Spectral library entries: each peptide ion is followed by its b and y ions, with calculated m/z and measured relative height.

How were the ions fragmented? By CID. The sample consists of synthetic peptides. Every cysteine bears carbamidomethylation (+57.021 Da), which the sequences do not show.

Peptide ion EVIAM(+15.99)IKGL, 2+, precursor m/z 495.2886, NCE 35
<189.123, 39> <y2>
<229.118, 20> <b2>
<317.218, 79> <y3>
<324.691, 55> <y6^2>
<342.202, 9> <b3>
<381.233, 94> <y7^2>
<401.231, 3> <b7^2>
<413.239, 4> <b4>
<430.302, 84> <y4>
<560.275, 4> <b5>
<577.338, 50> <y5>
<648.375, 100> <y6>
<673.359, 9> <b6>
<761.459, 55> <y7>
<801.454, 20> <b7>
<858.475, 6> <b8>

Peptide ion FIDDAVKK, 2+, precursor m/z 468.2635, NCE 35
<147.113, 2> <y1>
<261.160, 15> <b2>
<275.208, 3> <y2>
<338.187, 2> <y6^2>
<374.276, 2> <y3>
<376.187, 7> <b3>
<394.729, 8> <y7^2>
<445.313, 9> <y4>
<491.214, 3> <b4>
<560.340, 13> <y5>
<562.251, 2> <b5>
<661.319, 4> <b6>
<675.367, 100> <y6>
<788.451, 6> <y7>
<789.414, 4> <b7>

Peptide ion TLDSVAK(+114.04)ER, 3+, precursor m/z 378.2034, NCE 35
<175.119, 3> <y1>
<215.139, 17> <b2>
<273.653, 5> <y3^2>
<304.162, 10> <y2>
<309.172, 15> <y4^2>
<330.166, 3> <b3>
<358.706, 6> <y5^2>
<402.222, 5> <y6^2>
<417.198, 2> <b4>
<459.736, 100> <y7^2>
<479.746, 2> <b8^2>
<516.266, 14> <b5>
<546.299, 11> <y3>
<617.337, 16> <y4>
<716.405, 2> <y5>

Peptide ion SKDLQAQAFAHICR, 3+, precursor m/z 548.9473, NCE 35
<175.119, 1> <y1>
<216.134, 8> <b2>
<293.150, 7> <y4^2>
<328.668, 2> <y5^2>
<331.161, 5> <b3>
<335.150, 6> <y2>
<386.203, 2> <b7^2>
<402.203, 4> <y6^2>
<421.722, 1> <b8^2>
<437.721, 3> <y7^2>
<444.245, 4> <b4>
<448.234, 11> <y3>
<495.256, 2> <b9^2>
<501.751, 2> <y8^2>
<530.775, 3> <b10^2>
<537.269, 24> <y9^2>
<572.304, 2> <b5>
<585.293, 19> <y4>
<599.304, 5> <b11^2>
<601.298, 10> <y10^2>
<643.341, 3> <b6>
<656.330, 15> <y5>
<657.840, 19> <y11^2>
<715.354, 100> <y12^2>
<735.862, 2> <b13^2>
<771.400, 2> <b7>
<803.398, 9> <y6>
<842.437, 4> <b8>
<874.435, 7> <y7>
<989.505, 1> <b9>
<1002.494, 3> <y8>
<1060.542, 2> <b10>
<1073.531, 3> <y9>

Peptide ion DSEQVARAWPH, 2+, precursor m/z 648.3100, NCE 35
<253.130, 26> <y2>
<393.691, 1> <b7^2>
<429.209, 1> <b8^2>
<439.209, 3> <y3>
<460.167, 3> <b4>
<482.759, 6> <y8^2>
<510.246, 4> <y4>
<522.249, 3> <b9^2>
<547.281, 4> <y9^2>
<559.236, 5> <b5>
<570.775, 10> <b10^2>
<590.797, 33> <y10^2>
<630.273, 13> <b6>
<666.347, 6> <y5>
<737.384, 15> <y6>
<786.374, 7> <b7>
<836.453, 9> <y7>
<857.411, 15> <b8>
<964.511, 2> <y8>
<1043.490, 100> <b9>
<1140.543, 4> <b10>

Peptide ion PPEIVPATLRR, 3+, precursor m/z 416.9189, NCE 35
<175.119, 4> <y1>
<195.113, 1> <b2>
<324.155, 1> <b3>
<357.224, 12> <y6^2>
<406.759, 6> <y7^2>
<463.301, 24> <y8^2>
<527.822, 25> <y9^2>
<536.308, 4> <b5>
<537.819, 7> <b10^2>
<576.348, 100> <y10^2>
<713.442, 4> <y6>

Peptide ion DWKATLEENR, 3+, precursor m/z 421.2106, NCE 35
<175.119, 6> <y1>
<209.606, 2> <y3^2>
<215.608, 1> <b3^2>
<274.127, 29> <y4^2>
<289.162, 34> <y2>
<301.650, 5> <b5^2>
<302.114, 28> <b2>
<330.669, 14> <y5^2>
<358.192, 17> <b6^2>
<381.193, 3> <y6^2>
<430.208, 1> <b3>
<480.759, 100> <y8^2>
<487.235, 7> <b8^2>
<501.246, 8> <b4>
<544.256, 4> <b9^2>
<547.247, 64> <y4>
<573.799, 5> <y9^2>
<602.293, 24> <b5>
<660.331, 5> <y5>
<715.377, 16> <b6>
<844.420, 2> <b7>

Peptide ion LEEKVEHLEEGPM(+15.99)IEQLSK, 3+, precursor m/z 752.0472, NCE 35
<234.145, 12> <y2>
<243.134, 17> <b2>
<300.174, 3> <b5^2>
<347.229, 10> <y3>
<359.211, 5> <y6^2>
<364.695, 3> <b6^2>
<372.177, 8> <b3>
<433.224, 22> <b7^2>
<475.287, 32> <y4>
<481.255, 67> <y8^2>
<489.766, 25> <b8^2>
<500.271, 7> <b4>
<509.766, 28> <y9^2>
<554.288, 63> <b9^2>
<574.287, 28> <y10^2>
<599.340, 18> <b5>
<604.330, 37> <y5>
<618.809, 75> <b10^2>
<638.808, 22> <y11^2>
<647.320, 72> <b11^2>
<695.350, 33> <y12^2>
<695.846, 47> <b12^2>
<717.414, 57> <y6>
<728.383, 45> <b6>
<763.880, 23> <y13^2>
<769.364, 17> <b13^2>
<825.906, 18> <b14^2>
<828.401, 18> <y14^2>
<864.450, 10> <y7>
<865.441, 53> <b7>
<877.935, 33> <y15^2>
<890.427, 35> <b15^2>
<941.983, 20> <y16^2>
<954.456, 55> <b16^2>
<961.502, 58> <y8>
<978.525, 27> <b8>
<1006.504, 100> <y17^2>
<1010.998, 20> <b17^2>
<1018.524, 70> <y9>
<1054.514, 37> <b18^2>
<1071.025, 25> <y18^2>
<1107.568, 27> <b9>
<1147.566, 55> <y10>
<1236.611, 20> <b10>
<1276.609, 20> <y11>
<1293.632, 22> <b11>
<1389.693, 5> <y12>
<1390.685, 2> <b12>

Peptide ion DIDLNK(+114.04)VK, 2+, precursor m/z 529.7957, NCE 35
<229.118, 23> <b2>
<246.181, 8> <y2>
<344.145, 33> <b3>
<358.227, 1> <y5^2>
<407.209, 3> <b6^2>
<415.740, 21> <y6^2>
<456.743, 2> <b7^2>
<457.229, 11> <b4>
<472.282, 30> <y7^2>
<488.319, 14> <y3>
<571.272, 4> <b5>
<602.362, 42> <y4>
<715.446, 23> <y5>
<813.410, 15> <b6>
<830.473, 100> <y6>
<912.479, 13> <b7>

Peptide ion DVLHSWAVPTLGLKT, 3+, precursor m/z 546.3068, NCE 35
<215.103, 2> <b2>
<248.160, 7> <y2>
<365.229, 94> <y7^2>
<369.682, 2> <b6^2>
<405.201, 14> <b7^2>
<414.763, 6> <y8^2>
<418.266, 12> <y4>
<454.735, 100> <b8^2>
<503.261, 2> <b9^2>
<531.350, 4> <y5>
<610.327, 25> <b11^2>
<632.398, 3> <y6>
<638.838, 7> <b12^2>
<695.380, 20> <b13^2>
<711.909, 33> <y13^2>
<729.451, 71> <y7>
<738.357, 2> <b6>
<759.427, 94> <b14^2>
<761.443, 2> <y14^2>
<809.394, 31> <b7>
<828.519, 1> <y8>
<908.462, 62> <b8>
<1389.753, 3> <b13>

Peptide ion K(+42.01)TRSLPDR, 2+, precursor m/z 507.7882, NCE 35
<175.119, 40> <y1>
<272.160, 2> <b2>
<363.219, 2> <b6^2>
<372.212, 2> <y6^2>
<387.199, 11> <y3>
<420.732, 1> <b7^2>
<422.735, 2> <y7^2>
<428.262, 6> <b3>
<515.294, 2> <b4>
<587.315, 10> <y5>
<628.378, 22> <b5>
<743.416, 2> <y6>
<840.457, 100> <b7>